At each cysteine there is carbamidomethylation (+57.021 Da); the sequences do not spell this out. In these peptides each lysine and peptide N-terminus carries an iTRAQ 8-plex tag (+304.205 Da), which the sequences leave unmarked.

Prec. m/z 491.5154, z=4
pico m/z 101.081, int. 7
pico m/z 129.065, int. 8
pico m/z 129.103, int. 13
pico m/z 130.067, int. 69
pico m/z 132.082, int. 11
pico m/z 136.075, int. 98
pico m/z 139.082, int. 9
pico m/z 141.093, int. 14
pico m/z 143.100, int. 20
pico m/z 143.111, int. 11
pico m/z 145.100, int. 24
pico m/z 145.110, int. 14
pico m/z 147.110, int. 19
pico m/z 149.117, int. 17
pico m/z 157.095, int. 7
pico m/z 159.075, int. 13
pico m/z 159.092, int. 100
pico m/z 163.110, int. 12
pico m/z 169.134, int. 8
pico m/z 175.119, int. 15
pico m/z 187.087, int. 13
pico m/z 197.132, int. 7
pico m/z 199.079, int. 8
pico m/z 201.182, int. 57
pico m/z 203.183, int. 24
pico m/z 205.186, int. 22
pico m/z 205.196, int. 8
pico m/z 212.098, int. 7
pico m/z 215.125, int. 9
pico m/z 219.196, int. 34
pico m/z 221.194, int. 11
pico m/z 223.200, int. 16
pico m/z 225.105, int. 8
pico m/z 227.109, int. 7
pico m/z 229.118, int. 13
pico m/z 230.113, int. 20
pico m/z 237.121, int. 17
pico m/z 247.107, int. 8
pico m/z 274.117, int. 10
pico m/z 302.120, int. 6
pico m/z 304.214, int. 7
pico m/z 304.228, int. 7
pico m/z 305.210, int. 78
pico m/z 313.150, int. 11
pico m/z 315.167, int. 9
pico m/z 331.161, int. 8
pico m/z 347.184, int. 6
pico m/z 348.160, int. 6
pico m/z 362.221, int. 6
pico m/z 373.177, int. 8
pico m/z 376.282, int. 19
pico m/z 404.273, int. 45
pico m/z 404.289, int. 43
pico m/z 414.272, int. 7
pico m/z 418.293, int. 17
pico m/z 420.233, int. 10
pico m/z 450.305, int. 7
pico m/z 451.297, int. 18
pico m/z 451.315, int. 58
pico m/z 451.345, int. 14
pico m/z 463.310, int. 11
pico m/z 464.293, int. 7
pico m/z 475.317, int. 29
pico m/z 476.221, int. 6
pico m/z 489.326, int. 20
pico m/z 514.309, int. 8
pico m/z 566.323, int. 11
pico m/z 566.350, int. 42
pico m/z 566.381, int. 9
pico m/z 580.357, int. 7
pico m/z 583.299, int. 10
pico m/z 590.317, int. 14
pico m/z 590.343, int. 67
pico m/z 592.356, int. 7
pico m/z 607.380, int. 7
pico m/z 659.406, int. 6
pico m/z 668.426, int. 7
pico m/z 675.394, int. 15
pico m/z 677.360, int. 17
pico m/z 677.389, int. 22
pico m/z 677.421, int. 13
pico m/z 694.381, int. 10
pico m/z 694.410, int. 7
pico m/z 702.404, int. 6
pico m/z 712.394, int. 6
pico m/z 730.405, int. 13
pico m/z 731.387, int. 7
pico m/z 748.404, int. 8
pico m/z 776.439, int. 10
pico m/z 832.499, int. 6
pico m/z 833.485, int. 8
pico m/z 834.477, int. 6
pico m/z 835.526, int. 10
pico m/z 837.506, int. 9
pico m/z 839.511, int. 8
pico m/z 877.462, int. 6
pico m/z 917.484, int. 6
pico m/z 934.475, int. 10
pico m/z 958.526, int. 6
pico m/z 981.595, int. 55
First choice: VADWTGATYQDK (high)
Mods: only the fixed ones
Mass error: +0.9 ppm
Matched intensity: 31%
Cleavages seen: 9 of 11
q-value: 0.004
Protein: Eukaryotic translation initiation factor 3 subunit D (EIF3D, A0ABI8AAD7)
Location: 42-53
Taxon: Felis catus
Precursor neutral mass: 1962.032 Da
Order not shown by the fragments: G6-A7, T8-Y9
Ion assignments: 159.092 (imm. W); 136.075 (imm. Y); 590.343 (b3); 451.315 (y1); 404.289 (b1); 566.350 (y2); 475.317 (b2); 677.389 (y3-NH3); 230.113 (internal TGA); 376.282 (a1); 420.233 (y4-H2O^2); 776.439 (b4); 694.410 (y3); 958.526 (y5); 877.462 (b5)

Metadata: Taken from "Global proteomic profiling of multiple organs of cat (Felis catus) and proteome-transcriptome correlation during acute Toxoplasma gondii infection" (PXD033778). The origin of the sample is Felis catus. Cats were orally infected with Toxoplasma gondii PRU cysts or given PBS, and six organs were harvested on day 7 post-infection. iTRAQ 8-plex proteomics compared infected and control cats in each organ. Sample details: time: 7 days post-infection. The enzyme used for digestion was trypsin. Mass spectrometer used: TripleTOF 5600.